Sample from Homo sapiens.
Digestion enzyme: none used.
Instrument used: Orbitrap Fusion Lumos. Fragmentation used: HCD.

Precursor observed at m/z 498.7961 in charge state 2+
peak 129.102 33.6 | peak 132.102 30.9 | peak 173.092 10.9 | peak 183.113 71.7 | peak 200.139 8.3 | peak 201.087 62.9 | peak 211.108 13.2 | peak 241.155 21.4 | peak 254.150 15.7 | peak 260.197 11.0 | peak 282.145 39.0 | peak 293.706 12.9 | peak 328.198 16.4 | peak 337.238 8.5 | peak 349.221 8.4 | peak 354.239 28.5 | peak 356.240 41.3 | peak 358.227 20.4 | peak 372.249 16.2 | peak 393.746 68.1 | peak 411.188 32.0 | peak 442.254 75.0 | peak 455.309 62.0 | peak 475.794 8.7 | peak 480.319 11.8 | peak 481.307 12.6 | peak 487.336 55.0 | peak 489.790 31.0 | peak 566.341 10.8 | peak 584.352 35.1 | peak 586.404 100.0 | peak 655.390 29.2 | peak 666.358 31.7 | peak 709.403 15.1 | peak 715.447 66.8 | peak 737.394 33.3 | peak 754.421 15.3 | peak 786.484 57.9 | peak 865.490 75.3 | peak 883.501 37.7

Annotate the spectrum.
- y1, 132.102
- y2, 260.197
- y4, 487.336
- y5, 586.404
- y5++, 293.706
- y6, 715.447
- y6++, 358.227
- y7, 786.484
- y7++, 393.746
- b2, 211.108
- b3, 282.145
- b4, 411.188
- b6, 666.358
- b7, 737.394
- b8, 865.490
- y6-H2O++, 349.221
- a2, 183.113
- a3, 254.150
- a7, 709.403
- precursor-H2O++, 489.790
- int. AE-CO, 173.092
- int. AK, 200.139
- int. AE, 201.087
- int. RAK, 356.240
- int. VRAK, 455.309

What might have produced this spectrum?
{"[Gln->pyro-Glu]-QVAEVRAKL": "99%"}

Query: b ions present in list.
b2, b3, b4, b6, b7 and b8.

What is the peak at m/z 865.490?
m/z 865.490 = b8; the first 8 residues (QVAEVRAK), charge 1+.

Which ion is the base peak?
Peak m/z 586.404 -> y5: the last 5 residues (VRAKL), charge 1+.